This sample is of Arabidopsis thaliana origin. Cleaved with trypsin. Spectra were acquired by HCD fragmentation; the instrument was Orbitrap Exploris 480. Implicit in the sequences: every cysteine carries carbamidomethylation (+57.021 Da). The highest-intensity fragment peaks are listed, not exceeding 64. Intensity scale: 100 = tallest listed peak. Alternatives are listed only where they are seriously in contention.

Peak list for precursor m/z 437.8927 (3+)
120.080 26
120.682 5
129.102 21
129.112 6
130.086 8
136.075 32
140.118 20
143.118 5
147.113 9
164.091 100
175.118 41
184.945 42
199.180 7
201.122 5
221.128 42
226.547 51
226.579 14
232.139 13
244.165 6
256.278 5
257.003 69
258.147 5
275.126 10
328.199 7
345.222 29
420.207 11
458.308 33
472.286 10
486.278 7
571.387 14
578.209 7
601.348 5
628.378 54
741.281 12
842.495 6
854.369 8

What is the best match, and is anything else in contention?
HHMDGYLLLGR - almost certain

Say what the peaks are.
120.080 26 unknown
120.682 5 unknown
129.102 21 unknown
129.112 6 imm(R)
130.086 8 unknown
136.075 32 imm(Y)
140.118 20 unknown
143.118 5 unknown
147.113 9 unknown
164.091 100 unknown
175.118 41 y1+
184.945 42 unknown
199.180 7 unknown
201.122 5 unknown
221.128 42 unknown
226.547 51 unknown
226.579 14 unknown
232.139 13 y2+
244.165 6 unknown
256.278 5 unknown
257.003 69 unknown
258.147 5 unknown
275.126 10 b2+
328.199 7 y3-NH3+
345.222 29 y3+
420.207 11 unknown
458.308 33 y4+
472.286 10 unknown
486.278 7 unknown
571.387 14 y5+
578.209 7 b5+
601.348 5 unknown
628.378 54 unknown
741.281 12 b6+
842.495 6 unknown
854.369 8 b7+

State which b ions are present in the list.
b2, b5, b6 and b7.

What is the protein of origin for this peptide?
Serine/arginine-rich SC35-like splicing factor SCL33 (SCL33, Q9SEU4), residues 95 to 105 (shared; other genes: 2).

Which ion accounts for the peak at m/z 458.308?
m/z 458.308: y4+, the last 4 residues (LLGR), charge 1+.

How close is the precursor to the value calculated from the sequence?
The calculated m/z equals 437.8924; accordingly, the error equals +0.7 ppm.